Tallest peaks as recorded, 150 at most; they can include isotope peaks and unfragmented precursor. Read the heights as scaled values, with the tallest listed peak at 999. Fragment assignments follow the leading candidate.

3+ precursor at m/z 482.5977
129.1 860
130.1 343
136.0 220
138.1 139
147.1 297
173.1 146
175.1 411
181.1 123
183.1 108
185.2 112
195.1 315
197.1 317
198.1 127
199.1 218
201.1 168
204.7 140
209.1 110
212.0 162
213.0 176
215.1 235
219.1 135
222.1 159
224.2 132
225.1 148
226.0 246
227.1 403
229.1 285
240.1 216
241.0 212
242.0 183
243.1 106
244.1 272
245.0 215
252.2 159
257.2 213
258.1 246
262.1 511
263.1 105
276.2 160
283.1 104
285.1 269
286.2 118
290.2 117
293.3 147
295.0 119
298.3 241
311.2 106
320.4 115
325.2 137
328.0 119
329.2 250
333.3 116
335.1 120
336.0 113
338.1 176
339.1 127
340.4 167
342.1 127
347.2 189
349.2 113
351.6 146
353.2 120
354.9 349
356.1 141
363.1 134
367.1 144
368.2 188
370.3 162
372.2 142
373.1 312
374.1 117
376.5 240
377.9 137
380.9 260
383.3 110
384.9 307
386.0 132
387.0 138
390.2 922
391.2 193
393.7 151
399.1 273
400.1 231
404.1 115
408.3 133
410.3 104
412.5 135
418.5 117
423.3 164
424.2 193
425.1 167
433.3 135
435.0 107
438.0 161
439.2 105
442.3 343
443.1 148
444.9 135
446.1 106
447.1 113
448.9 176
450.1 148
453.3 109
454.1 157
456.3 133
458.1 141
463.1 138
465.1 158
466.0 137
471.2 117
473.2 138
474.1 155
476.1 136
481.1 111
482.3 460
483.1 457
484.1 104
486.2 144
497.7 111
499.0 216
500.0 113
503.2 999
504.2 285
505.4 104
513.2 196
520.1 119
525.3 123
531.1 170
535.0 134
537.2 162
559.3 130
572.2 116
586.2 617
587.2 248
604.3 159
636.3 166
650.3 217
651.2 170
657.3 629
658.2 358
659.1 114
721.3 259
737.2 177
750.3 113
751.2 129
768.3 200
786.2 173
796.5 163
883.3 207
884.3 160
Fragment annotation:
129.1	b2²⁺
175.1	y1
257.2	b2
262.1	y2
370.3	b3
390.2	y3
391.2	y3 isotope
503.2	y4
504.2	y4 isotope
650.3	y5
721.3	y6
796.5	b7
Proposed sequence: KKIEPEAM(+15.99)LQSR - 0.99
Modified residues: oxidation on M8 | Chemical formula: C61H108N18O20S | Theoretical neutral mass: 1444.7708 Da | Mass error: +0.3 ppm | Share of listed intensity explained: 17% | Protein's organism: Rattus norvegicus | Observed mass: 1444.771 Da | Residues the ladder does not order: E4-E6

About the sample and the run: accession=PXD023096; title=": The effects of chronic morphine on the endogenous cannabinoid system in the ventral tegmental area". Sample: Rattus norvegicus. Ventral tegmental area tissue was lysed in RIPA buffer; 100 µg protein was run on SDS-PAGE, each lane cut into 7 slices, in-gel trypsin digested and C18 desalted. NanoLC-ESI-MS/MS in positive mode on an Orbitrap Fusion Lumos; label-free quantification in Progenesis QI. Conditions of this sample: strain: Sprague Dawley; material: ventral tegmental area tissue; extract: RIPA lysate, SDS-PAGE in-gel trypsin digest. The data come from Orbitrap Fusion Lumos. Low-resolution MS/MS; allow 0.5 m/z on fragment masses.